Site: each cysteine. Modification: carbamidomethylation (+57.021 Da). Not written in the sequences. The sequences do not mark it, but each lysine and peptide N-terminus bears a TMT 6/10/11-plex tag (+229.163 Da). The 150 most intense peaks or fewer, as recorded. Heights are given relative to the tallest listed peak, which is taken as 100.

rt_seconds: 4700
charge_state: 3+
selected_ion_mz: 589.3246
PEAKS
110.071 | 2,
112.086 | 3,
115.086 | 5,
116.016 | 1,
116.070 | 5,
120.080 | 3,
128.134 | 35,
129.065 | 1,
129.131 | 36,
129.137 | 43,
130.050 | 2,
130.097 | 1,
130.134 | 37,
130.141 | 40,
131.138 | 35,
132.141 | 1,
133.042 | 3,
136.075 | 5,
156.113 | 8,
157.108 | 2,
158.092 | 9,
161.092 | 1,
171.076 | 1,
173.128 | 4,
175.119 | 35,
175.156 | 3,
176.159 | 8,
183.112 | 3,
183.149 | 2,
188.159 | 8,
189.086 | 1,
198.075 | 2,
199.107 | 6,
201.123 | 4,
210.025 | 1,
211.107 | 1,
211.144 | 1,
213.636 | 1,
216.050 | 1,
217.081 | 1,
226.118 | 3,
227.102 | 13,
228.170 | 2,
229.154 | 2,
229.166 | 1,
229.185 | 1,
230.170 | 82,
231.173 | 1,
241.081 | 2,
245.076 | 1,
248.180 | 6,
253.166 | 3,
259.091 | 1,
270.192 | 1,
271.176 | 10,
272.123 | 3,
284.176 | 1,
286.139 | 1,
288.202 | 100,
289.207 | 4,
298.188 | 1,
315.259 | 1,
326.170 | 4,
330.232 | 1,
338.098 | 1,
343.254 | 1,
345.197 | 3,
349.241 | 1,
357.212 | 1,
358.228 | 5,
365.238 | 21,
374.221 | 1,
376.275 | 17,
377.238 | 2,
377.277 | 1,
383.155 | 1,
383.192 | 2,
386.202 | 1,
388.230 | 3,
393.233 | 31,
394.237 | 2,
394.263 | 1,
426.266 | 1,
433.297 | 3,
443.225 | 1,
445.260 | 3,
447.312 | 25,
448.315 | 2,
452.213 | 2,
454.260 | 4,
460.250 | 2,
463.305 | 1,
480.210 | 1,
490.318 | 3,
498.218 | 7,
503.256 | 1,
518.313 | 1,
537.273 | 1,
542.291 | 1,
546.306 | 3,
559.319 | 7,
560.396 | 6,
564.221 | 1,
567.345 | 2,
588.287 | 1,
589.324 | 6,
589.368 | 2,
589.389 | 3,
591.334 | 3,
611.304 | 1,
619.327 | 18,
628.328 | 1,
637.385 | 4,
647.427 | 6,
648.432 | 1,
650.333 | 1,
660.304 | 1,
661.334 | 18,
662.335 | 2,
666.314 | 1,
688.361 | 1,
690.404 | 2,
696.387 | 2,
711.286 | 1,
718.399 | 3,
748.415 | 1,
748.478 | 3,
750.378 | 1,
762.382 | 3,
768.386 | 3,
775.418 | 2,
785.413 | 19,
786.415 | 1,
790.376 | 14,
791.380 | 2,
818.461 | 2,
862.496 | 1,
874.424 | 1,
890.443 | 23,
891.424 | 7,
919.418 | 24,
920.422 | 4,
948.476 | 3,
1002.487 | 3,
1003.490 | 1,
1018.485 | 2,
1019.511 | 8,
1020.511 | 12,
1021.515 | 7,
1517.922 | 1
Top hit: QSTDEEVTSLAK
Certainty: 0.99
PTMs: only the fixed ones
Molecular formula: C69[13C]8H130N16[15N]2O28
Calculated monoisotopic mass: 1764.9511 Da
Mass error: +0.5 ppm
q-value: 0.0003
Protein's organism: Homo sapiens
Matched peaks: 230.170 tag ion; 129.137 reporter ion; 130.141 reporter ion; 130.134 reporter ion; 129.131 reporter ion; 128.134 reporter ion; 131.138 reporter ion; 447.312 y2; 919.418 b6; 661.334 b4; 376.275 y1; 790.376 b5; 891.424 a6; 647.427 y4; 560.396 y3; 589.324 prec³⁺; 358.228 b1; 920.422 b6 M+1; 748.478 y5; 762.382 a5; 546.306 b3; 445.260 b2; 448.315 y2 M+1; 791.380 b5 M+1; 662.335 b4 M+1; 1018.485 b7; 231.173 tag ion M+1; 132.141 reporter ion M+1; 330.232 a1; 377.277 y1 M+1; 648.432 y4 M+1; 518.313 a3

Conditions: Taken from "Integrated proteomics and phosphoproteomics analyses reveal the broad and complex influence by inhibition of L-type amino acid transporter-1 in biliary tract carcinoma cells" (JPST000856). Derived from Homo sapiens. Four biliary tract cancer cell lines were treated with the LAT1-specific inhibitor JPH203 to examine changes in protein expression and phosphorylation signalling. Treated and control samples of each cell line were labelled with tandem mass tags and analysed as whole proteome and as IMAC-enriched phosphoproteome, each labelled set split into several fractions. Recorded for this sample: strain: KKU-213; material: biliary tract cancer cells; extract: whole proteome. Digestion was done with trypsin. The spectra were recorded on Q Exactive.